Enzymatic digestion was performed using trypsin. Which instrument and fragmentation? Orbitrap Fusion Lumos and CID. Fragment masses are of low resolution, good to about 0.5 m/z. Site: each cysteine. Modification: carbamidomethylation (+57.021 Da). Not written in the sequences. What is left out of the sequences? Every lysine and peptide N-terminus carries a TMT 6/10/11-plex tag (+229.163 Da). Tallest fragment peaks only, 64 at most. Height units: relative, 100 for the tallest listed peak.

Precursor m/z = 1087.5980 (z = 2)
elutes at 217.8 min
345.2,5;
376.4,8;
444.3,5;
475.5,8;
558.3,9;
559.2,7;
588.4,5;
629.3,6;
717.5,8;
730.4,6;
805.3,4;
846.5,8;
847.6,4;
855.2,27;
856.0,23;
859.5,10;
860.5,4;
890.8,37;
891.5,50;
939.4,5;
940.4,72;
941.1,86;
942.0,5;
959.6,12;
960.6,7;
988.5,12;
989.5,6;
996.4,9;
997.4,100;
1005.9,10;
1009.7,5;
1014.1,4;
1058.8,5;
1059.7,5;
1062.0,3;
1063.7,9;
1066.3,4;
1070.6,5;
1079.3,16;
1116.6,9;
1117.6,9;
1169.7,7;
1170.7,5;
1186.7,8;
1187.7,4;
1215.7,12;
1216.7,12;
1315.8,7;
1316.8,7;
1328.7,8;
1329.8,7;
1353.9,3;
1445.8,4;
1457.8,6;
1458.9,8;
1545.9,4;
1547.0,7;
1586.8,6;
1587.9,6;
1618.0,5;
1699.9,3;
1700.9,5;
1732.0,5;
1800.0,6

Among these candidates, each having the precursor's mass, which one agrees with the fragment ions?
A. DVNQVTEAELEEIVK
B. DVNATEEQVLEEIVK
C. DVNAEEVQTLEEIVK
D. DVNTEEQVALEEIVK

Best fit: B

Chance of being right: 99%
Peak assignments: y1 +K at 376.4; y2 +V at 475.5; y3 +I at 588.4; y4 +E at 717.5; y5 +E at 846.5; y6 +L at 959.6; y7 +V at 1058.8; y8 +Q at 1186.7; y9 +E at 1315.8; y11 +TE at 1545.9; b1 +D at 345.2; b2 +V at 444.3; b3 +N at 558.3; b4 +A at 629.3; b5 +T at 730.4; b6 +E at 859.5; b7 +E at 988.5; b8 +Q at 1116.6; b9 +V at 1215.7; b10 +L at 1328.7; b11 +E at 1457.8; b12 +E at 1586.8; b13 +I at 1699.9; y8-NH3 at 1169.7; y5 isotope at 847.6; b6 isotope at 860.5; b7 isotope at 989.5; y8-NH3 isotope at 1170.7; y9 isotope at 1316.8; b10 isotope at 1329.8; b12 isotope at 1587.9